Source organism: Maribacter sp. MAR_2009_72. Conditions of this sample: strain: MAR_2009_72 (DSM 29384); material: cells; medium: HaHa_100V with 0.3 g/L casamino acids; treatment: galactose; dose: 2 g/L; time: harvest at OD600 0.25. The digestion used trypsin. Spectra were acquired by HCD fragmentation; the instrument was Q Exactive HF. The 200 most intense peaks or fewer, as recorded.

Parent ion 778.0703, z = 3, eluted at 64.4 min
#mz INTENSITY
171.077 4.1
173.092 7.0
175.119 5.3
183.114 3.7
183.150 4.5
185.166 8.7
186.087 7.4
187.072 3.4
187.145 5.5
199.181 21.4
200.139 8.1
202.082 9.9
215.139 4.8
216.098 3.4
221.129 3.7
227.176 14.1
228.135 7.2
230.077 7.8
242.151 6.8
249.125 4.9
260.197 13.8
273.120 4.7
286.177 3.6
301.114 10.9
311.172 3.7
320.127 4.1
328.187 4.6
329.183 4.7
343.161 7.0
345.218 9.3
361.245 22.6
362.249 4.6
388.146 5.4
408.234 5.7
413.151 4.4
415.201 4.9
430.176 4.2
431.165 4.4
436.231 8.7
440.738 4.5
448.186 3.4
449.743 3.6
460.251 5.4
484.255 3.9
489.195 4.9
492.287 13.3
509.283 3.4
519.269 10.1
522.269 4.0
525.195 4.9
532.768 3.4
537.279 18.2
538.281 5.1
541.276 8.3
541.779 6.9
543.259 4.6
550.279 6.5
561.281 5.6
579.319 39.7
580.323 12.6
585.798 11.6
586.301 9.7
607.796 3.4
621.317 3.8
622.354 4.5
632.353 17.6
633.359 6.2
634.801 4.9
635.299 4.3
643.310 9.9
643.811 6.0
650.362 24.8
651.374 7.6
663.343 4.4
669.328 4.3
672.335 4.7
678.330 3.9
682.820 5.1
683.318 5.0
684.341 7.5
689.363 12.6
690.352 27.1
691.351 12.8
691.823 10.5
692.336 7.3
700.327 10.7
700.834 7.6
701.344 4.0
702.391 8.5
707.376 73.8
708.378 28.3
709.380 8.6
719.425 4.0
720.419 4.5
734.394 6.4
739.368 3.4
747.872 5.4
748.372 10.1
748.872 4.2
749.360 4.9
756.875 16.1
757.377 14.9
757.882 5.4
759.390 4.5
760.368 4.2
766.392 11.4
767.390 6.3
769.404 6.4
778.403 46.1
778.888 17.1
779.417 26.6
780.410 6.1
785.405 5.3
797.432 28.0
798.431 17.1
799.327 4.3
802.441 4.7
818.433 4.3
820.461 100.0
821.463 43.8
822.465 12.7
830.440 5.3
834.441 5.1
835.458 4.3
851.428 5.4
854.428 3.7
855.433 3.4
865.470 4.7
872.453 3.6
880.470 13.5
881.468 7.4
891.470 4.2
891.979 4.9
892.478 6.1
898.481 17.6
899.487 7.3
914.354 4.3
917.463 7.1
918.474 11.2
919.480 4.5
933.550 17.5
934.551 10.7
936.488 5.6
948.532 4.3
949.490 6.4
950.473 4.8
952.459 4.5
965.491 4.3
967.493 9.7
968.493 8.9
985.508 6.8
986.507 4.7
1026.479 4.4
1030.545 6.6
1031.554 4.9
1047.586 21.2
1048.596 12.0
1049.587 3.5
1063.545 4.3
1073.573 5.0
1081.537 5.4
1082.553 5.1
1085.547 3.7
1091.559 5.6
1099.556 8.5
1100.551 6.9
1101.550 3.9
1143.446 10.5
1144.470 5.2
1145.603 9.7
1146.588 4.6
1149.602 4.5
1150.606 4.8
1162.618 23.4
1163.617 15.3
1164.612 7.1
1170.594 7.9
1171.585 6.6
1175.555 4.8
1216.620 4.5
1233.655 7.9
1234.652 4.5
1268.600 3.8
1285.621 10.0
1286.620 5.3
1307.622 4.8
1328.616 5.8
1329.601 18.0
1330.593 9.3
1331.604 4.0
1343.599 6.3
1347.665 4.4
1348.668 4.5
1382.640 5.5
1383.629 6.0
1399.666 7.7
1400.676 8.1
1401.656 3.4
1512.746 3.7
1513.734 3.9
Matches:
#1 LGQHTIFTSNADNLIQSMTLK (0.99)
Molecular formula: C101H166N28O33S; Calculated mass: 2331.1893 Da; Precursor error: -0.1 ppm; Intensity explained: 66%; Bond coverage: 16 of 20; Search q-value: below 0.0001; Observed mass: 2331.189 Da; Residues the ladder does not order: L1-H4, L20-K21
Identified fragments: 260.197: y2, 361.245: y3, 492.287: y4, 579.319: y5, 707.376: y6, 820.461: y7, 933.550: y8, 1047.586: y9, 1162.618: y10, 1233.655: y11, 436.231: b4, 537.279: b5, 650.362: b6, 797.432: b7, 898.481: b8, 449.743: b8++, 985.508: b9, 1099.556: b10, 550.279: b10++, 1170.594: b11, 585.798: b11++, 1285.621: b12, 643.310: b12++, 1399.666: b13, 700.327: b13++, 1512.746: b14, 756.875: b14++, 689.363: y6-H2O, 690.352: y6-NH3, 802.441: y7-H2O, 1216.620: y11-NH3, 759.390: y14-H2O++, 519.269: b5-H2O, 632.353: b6-H2O, 780.410: b7-NH3, 880.470: b8-H2O, 440.738: b8-H2O++, 967.493: b9-H2O, 484.255: b9-H2O++, 541.276: b10-H2O++, 1268.600: b12-NH3, 634.801: b12-NH3++, 1382.640: b13-NH3, 691.823: b13-NH3++, 747.872: b14-H2O++, 748.372: b14-NH3++, 408.234: a4, 509.283: a5, 186.087: internal GQ, 187.072: internal AD, 187.145: internal TI-CO, 199.181: internal LI-CO, 200.139: internal NL-CO, 202.082: internal SN, 215.139: internal TI, 216.098: internal QS, 221.129: internal FT-CO, 227.176: internal LI, 228.135: internal NL, 230.077: internal DN, 242.151: internal IQ, 249.125: internal FT, 273.120: internal SNA, 301.114: internal NAD, 311.172: internal IQS-H2O, 320.127: internal SMT, 329.183: internal IQS, 343.161: internal DNL, 388.146: internal SNAD, 448.186: internal QSMT, 362.249: y3 iso1, 538.281: b5 iso1, 541.779: b10-H2O++ iso1, 580.323: y5 iso1, 586.301: b11++ iso1, 633.359: b6-H2O iso1, 635.299: b12-NH3++ iso1, 643.811: b12++ iso1, 691.351: y6-NH3 iso1, 700.834: b13++ iso1, 708.378: y6 iso1, 709.380: y6 iso2, 748.872: b14-NH3++ iso1, 757.377: b14++ iso1, 757.882: b14++ iso2, 798.431: b7 iso1, 821.463: y7 iso1, 822.465: y7 iso2, 881.468: b8-H2O iso1, 899.487: b8 iso1, 934.551: y8 iso1, 968.493: b9-H2O iso1, 986.507: b9 iso1, 1048.596: y9 iso1, 1100.551: b10 iso1, 1101.550: b10 iso2, 1163.617: y10 iso1, 1164.612: y10 iso2, 1234.652: y11 iso1, 1286.620: b12 iso1, 1400.676: b13 iso1